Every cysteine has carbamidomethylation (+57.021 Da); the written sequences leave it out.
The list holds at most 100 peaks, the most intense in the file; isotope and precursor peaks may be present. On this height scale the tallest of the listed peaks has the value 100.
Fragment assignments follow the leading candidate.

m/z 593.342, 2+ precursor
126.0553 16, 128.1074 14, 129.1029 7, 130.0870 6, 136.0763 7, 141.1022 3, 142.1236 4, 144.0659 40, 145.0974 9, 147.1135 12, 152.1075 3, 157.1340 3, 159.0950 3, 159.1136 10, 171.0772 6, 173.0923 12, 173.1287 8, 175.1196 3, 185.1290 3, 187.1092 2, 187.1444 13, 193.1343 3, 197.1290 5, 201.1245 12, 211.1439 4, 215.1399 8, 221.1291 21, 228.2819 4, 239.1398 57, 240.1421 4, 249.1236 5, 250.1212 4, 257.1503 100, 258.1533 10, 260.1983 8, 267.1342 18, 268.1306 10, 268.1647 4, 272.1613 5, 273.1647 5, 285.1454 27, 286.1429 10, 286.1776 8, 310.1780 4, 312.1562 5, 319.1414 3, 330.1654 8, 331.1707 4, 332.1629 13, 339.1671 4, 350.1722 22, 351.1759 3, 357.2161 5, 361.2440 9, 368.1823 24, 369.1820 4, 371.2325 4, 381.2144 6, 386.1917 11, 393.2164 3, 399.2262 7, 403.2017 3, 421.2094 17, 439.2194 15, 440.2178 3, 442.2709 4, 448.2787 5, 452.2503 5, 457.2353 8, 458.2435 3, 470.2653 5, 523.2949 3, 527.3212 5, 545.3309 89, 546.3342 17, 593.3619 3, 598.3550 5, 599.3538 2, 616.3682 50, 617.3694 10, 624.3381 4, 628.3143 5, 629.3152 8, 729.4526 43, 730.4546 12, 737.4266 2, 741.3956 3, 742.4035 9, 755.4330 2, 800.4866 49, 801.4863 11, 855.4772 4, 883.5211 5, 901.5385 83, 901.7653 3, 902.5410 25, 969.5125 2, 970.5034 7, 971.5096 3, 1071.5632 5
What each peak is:
mz,ion
129.10,y1-H2O
130.09,y1-NH3
144.07,a1
145.10,internal TA-CO
147.11,y1
157.13,internal AL-CO
173.09,internal TA
185.13,internal AL
187.14,internal IT-CO
197.13,internal IT-H2O
215.14,internal IT
257.15,a2
258.15,a2 13C
260.20,y2
267.13,b2-H2O
268.13,internal PST-H2O
268.16,internal ITA-H2O
285.15,b2
286.14,internal PST
286.18,internal ITA
357.22,internal TALA
361.24,y3
368.18,b3-H2O
369.18,b3-H2O 13C
386.19,b3
399.23,internal PSTI
439.22,b4-H2O
442.27,y9-H2O++
448.28,y4
457.24,b4
527.32,y5-H2O
545.33,y5
546.33,y5 13C
598.36,y6-H2O
599.35,y6-H2O 13C
616.37,y6
617.37,y6 13C
729.45,y7
730.45,y7 13C
800.49,y8
801.49,y8 13C
883.52,y9-H2O
901.54,y9
902.54,y9 13C
Hits:
1) [Acetyl]-EITALAPSTIK, probability 75%
Precursor neutral mass: 1184.669 Da

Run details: Material from Bombyx mori was analysed. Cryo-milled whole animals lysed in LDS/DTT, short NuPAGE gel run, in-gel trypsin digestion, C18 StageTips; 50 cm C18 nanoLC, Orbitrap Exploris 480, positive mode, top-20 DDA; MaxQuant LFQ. Sample details: material: whole animal; time: pupa, day 3 post-pupation; stage: pupa. Protease for the digest: trypsin. Note that the data were acquired on Orbitrap Exploris 480 with HCD fragmentation.